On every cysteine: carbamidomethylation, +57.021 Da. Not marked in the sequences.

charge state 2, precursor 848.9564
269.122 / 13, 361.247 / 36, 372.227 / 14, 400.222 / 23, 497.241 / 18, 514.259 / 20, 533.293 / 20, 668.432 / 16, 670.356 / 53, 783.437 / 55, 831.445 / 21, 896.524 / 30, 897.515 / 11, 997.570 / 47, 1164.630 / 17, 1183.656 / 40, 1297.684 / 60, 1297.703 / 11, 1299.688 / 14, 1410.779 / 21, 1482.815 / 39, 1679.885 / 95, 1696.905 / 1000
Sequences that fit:
  GASAINWTLIHGDK(hib)K, probability 90%
Chemical formula: C76H121N21O23; Theoretical neutral mass: 1695.8944 Da; Precursor error: +2.3 ppm; Matched intensity: 88%; Backbone bonds with an ion: 9 of 14; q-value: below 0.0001; From protein: Cytosolic 10-formyltetrahydrofolate dehydrogenase (Aldh1l1, Q8R0Y6); Position in protein: 115-129; Order not fixed by the main ion series: G1-A4, G12-D13, K14-K15
Marked peaks:
ion	m/z
prec	1696.91
y10	1297.68
y6	783.44
y5	670.36
y8	997.57
y9	1183.66
y2	361.25
y7	896.52
b5	400.22
y11	1410.78
y4	533.29
b6	514.26
b6-NH3	497.24
b11	1164.63
a5	372.23
b4-H2O	269.12

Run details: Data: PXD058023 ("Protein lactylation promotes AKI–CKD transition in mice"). Sample organism: Mus musculus. Recorded for this sample: material: kidney. Proteolytic enzyme: trypsin. Instrument = timsTOF Pro. Charge deconvolution was applied to those fragments whose charge was readable.